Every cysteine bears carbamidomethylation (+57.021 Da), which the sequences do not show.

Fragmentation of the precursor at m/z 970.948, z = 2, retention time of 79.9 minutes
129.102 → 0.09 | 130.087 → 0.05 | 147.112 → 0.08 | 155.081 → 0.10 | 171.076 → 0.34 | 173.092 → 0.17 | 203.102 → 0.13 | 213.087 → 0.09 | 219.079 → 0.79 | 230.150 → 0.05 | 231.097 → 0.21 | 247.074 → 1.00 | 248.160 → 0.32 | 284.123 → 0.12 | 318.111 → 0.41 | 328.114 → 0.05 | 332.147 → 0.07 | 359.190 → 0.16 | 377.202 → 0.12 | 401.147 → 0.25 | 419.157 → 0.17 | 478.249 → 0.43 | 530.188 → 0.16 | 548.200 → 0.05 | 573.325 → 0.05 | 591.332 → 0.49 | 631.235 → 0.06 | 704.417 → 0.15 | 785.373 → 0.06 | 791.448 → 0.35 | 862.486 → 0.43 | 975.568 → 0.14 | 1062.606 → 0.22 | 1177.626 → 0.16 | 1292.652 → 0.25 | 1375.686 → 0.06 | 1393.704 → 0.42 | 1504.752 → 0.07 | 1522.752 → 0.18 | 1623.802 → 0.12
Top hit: DMATETDDSLASILTETK
Probability: 99%
Modified residues: none | Molecular formula: C79H133N19O35S | Matched intensity: 92% | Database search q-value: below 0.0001 | From protein: Tudor and KH domain-containing protein (Tdrkh, Q80VL1) | Residues: 511-528 | Taxon: Mus musculus | Neutral mass: 1939.881 Da | Order not fixed by the main ion series: D1-M2
Peaks accounted for: 247.07 b2 | 219.08 a2 | 591.33 y5 | 478.25 y4 | 862.49 y8 | 1393.70 y13 | 318.11 b3 | 791.45 y7 | 248.16 y2 | 401.15 b4-H2O | 1292.65 y12 | 1062.61 y10 | 231.10 int TE | 1522.75 y14 | 173.09 int AT | 419.16 b4 | 1177.63 y11 | 359.19 y3-H2O | 530.19 b5-H2O | 704.42 y6 | 975.57 y9 | 203.10 int TE-CO | 377.20 y3 | 1623.80 y15 | 155.08 int AT-H2O | 213.09 int TE-H2O | 129.10 y1-H2O | 147.11 y1 | 332.15 int TET | 1375.69 y13-H2O | 631.24 b6-H2O | 548.20 b5 | 573.33 y5-H2O | 130.09 y1-NH3 | 230.15 y2-H2O

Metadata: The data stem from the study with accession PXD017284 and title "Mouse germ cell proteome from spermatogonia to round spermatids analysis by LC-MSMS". The sample under study is from Mus musculus. Sample conditions: material: male germ cells; fraction: fraction 1. Proteins were digested with trypsin. How were the spectra acquired? On Q Exactive HF, using HCD.